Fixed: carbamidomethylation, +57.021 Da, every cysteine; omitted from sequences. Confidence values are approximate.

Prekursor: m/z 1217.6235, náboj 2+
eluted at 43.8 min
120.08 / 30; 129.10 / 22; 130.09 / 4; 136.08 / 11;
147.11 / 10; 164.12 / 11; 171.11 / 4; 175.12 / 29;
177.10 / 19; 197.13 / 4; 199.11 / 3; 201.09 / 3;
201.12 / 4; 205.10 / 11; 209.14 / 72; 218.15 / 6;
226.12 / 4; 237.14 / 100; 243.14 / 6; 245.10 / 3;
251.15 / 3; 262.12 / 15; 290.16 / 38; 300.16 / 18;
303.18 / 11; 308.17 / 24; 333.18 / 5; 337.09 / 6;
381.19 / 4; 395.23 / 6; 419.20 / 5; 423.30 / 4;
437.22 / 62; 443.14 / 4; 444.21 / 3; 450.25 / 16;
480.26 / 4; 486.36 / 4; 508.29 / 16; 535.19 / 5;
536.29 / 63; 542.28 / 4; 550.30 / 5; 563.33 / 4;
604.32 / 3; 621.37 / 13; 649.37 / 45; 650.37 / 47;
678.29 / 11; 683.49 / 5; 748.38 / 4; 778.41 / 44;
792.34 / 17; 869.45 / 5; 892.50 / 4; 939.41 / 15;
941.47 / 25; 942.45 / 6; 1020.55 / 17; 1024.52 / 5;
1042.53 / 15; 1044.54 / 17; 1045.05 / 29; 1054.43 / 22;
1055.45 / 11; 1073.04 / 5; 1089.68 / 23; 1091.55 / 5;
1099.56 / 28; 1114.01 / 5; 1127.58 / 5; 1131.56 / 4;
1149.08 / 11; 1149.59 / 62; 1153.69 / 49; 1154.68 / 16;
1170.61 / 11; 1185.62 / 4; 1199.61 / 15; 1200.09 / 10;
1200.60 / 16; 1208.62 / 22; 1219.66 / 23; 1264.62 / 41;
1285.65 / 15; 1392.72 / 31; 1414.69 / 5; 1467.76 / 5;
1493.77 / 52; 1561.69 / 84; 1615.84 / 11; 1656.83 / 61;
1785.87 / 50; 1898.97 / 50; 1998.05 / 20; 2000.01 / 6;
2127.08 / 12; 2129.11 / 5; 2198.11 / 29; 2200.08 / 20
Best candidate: HVAEVLEYTKDEQLESLFQR 99%
Modified residues: none
Elemental formula: C108H168N28O36
Theoretical neutral mass: 2433.2176 Da
Mass error: +6.1 ppm
Matched intensity: 66%
Bonds covered: 18 of 19
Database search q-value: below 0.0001
Source protein: Eukaryotic translation initiation factor 2 subunit 1 (EIF2S1, P05198)
Measured neutral mass: 2433.232 Da
Order not shown by the fragments: L14-E15
Annotated peaks:
175.12,y1
303.18,y2
450.25,y3
563.33,y4
650.37,y5
892.50,y7
1020.55,y8
1149.59,y9
1264.62,y10
1392.72,y11
1493.77,y12
1656.83,y13
1785.87,y14
1898.97,y15
1998.05,y16
2127.08,y17
2198.11,y18
1099.56,y18 2+
1149.08,y19 2+
237.14,b2
308.17,b3
437.22,b4
536.29,b5
649.37,b6
778.41,b7
941.47,b8
1042.53,b9
1170.61,b10
1285.65,b11
1414.69,b12
290.16,b3-H2O
419.20,b4-H2O
1024.52,b9-H2O
209.14,a2
508.29,a5
621.37,a6
1208.62,precursor-H2O 2+
171.11,internal VA
201.09,internal AE
201.12,internal SL
243.14,internal LE
300.16,internal VAE
120.08,Imm-F
136.08,Imm-Y

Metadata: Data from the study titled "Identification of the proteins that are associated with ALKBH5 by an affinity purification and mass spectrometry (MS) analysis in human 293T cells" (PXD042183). The sample derives from Homo sapiens. Affinity purification-mass spectrometry to identify proteins interacting with the m6A demethylase ALKBH5. HA-tagged ALKBH5 was expressed in human 293T cells, and nuclear extracts were purified with anti-HA antibody. Sample details: strain: HEK293T; material: nuclear extract; genotype: overexpression of HA-tagged ALKBH5; treatment: anti-HA affinity purification (bait HA-ALKBH5); medium: DMEM with 10% fetal bovine serum; extract: anti-HA immunoprecipitate, in-gel. The digesting enzyme was trypsin. Peptides were fragmented with HCD and the spectra were recorded on Q Exactive.